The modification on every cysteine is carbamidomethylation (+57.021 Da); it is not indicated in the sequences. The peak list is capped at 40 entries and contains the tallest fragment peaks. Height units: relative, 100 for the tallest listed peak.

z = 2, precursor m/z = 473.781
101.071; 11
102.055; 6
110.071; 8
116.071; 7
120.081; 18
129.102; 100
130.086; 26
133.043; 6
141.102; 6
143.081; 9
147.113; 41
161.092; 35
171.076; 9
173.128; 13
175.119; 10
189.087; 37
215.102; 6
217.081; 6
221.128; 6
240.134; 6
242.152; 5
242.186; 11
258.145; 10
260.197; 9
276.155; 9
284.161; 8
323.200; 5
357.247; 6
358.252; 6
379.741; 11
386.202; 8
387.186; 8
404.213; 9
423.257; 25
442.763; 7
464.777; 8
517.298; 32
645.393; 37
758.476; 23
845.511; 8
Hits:
#1 TSLKLQEK (prob. 0.99)
Modified residues: none
Molecular formula: C41H75N11O14
Cleavages seen: 7 of 7
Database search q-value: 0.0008
Organism: Mus musculus
Residues whose order the peaks leave open: none
Ion assignments: {"imm Q": 101.071, "imm E": 102.055, "y1-H2O": 129.102, "y1-NH3": 130.086, "y1": 147.113, "a2": 161.092, "b2-H2O": 171.076, "b2": 189.087, "LK internal": 242.186, "y2-H2O": 258.145, "y2": 276.155, "b3-H2O": 284.161, "y5++": 323.200, "y6++": 379.741, "y3-H2O": 386.202, "y3-NH3": 387.186, "y3": 404.213, "y7++": 423.257, "prec-H2O++": 464.777, "y4": 517.298, "y5": 645.393, "y6": 758.476, "y7": 845.511}

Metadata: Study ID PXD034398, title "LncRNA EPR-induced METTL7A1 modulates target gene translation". Sample origin: Mus musculus. Anti-FLAG immunoaffinity purification from lysates of NMuMG cells stably expressing FLAG-METTL7A1 or empty vector; proteins analysed by LC-MS/MS on a Q Exactive. The digesting enzyme was trypsin. Instrument for these spectra: Q Exactive.